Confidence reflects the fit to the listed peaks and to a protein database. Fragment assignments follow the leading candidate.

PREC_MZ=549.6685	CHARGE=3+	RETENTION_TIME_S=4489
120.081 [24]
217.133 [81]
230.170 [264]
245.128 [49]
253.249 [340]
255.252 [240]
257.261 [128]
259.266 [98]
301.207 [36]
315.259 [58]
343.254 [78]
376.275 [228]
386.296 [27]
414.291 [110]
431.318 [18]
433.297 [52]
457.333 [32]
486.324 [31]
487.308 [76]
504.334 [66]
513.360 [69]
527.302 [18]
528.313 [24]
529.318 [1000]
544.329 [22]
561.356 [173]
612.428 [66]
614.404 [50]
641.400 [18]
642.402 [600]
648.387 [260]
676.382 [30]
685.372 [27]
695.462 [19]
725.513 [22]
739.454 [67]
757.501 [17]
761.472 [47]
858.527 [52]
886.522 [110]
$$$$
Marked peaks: imm. F (120.081); internal-PF-28 (217.133); tag ion (230.170); internal-PF (245.128); a1 (315.259); b1 (343.254); y1 (376.275); a2 (386.296); b2 (414.291); y2-18 (486.324); y2-17 (487.308); y2 (504.334); b3 (529.318); y3-17 (544.329); y3 (561.356); a4 (614.404); b4 (642.402); y4 (648.387); b5 (739.454); y5 (761.472); a6 (858.527); b6 (886.522)
Candidates:
1. [+229.1629]-IADIPFLSGQK[+229.1629]: firm, 99%
Mods: a TMT 6/10/11-plex tag on the N-terminus and a TMT 6/10/11-plex tag on K11
Chemical formula: C71[13C]8H129N15[15N]2O20
Precursor error: +1.7 ppm
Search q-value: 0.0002
Protein's organism: Pisum sativum
Precursor neutral mass: 1645.984 Da
Residues whose order the peaks leave open: none

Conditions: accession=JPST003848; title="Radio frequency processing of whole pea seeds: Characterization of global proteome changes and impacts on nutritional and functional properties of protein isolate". Biological source: Lathyrus oleraceus subsp. oleraceus. Sample conditions: material: seed protein isolate. The enzyme used for digestion was trypsin. For these measurements the instrument was Q Exactive.